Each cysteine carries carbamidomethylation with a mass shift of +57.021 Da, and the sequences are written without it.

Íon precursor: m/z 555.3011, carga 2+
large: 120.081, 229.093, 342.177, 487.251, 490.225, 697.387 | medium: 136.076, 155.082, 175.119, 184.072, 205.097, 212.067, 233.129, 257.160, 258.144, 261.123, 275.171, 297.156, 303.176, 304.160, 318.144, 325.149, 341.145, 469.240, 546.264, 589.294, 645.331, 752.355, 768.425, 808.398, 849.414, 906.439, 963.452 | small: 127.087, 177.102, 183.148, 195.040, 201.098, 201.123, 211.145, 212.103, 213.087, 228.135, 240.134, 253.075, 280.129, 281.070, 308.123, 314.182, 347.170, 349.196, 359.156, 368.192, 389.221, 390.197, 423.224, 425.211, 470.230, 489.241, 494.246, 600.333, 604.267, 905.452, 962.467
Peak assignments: 275.17 y2 +QK, 390.20 y3 +D, 487.25 y4 +P, 600.33 y5 +L, 697.39 y6 +P, 349.20 y6 2+, 768.43 y7 +A, 229.09 b2 +NN, 342.18 b3 +L, 257.16 y2-H2O, 258.14 y2-NH3, 469.24 y4-H2O, 212.07 b2-NH3, 325.15 b3-NH3, 201.10 a2, 314.18 a3, 183.15 internal-PL-CO, 211.15 internal-PL, 213.09 internal-PD, 228.14 internal-NL, 341.15 internal-PDQ, 423.22 internal-PLPD
ID: NNLAPLPDQK
Conf.: 0.99
Other contenders: none found
Modified residues: none | Elemental formula: C48H80N14O16 | Theoretical neutral mass: 1108.5877 Da | Bonds covered: 7 of 9 | Neutral mass: 1108.588 Da | Order not fixed by the main ion series: Q9-K10

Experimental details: The sample: run type: standard. Ion dissociation was performed by HCD. Origin: chemical peptide synthesis.